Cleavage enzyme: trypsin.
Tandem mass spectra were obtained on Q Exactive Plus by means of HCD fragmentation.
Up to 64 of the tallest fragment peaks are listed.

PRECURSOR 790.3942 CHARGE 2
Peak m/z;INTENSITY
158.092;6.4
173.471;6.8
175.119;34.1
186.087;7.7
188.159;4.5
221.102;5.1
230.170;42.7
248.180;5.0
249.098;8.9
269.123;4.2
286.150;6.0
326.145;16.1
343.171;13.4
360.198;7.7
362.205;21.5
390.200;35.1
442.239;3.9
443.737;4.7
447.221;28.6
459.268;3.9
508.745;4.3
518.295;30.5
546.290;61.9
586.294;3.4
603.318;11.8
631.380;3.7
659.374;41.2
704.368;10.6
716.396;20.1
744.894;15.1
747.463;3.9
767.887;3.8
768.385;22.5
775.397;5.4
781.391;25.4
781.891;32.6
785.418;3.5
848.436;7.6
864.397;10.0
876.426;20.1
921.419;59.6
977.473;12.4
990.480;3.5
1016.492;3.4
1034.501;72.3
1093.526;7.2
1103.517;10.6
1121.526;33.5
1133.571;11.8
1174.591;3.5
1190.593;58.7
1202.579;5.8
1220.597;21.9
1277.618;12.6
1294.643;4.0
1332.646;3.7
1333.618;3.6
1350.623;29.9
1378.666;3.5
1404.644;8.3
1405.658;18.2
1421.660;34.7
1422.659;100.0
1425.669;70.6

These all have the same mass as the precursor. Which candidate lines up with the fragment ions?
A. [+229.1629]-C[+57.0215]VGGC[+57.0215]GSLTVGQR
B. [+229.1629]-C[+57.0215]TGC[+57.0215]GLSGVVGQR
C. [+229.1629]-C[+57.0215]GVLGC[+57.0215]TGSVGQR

C. b and y ion matches: 13 for A, 9 for B and 20 for C.

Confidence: almost certain, 99%
Annotation: {"y1": 175.119, "y3": 360.198, "y4": 459.268, "y6": 603.318, "y7": 704.368, "y8": 864.397, "y9": 921.419, "y11": 1133.571, "y12": 1190.593, "b1": 390.200, "b2": 447.221, "b3": 546.290, "b4": 659.374, "b5": 716.396, "b6": 876.426, "b7": 977.473, "b8": 1034.501, "b9": 1121.526, "b10": 1220.597, "b11": 1277.618, "y1-NH3": 158.092, "y2-NH3": 286.150, "y3-NH3": 343.171, "y4-NH3": 442.239, "y6-NH3": 586.294, "y10-H2O^2+": 508.745, "b8-H2O": 1016.492, "b9-H2O": 1103.517, "b10-H2O": 1202.579, "a1": 362.205, "a3": 518.295, "a4": 631.380, "a6": 848.436, "a9": 1093.526, "precursor-H2O^2+": 781.391, "precursor-NH3^2+": 781.891, "int. GQ": 186.087, "whole tag": 230.170}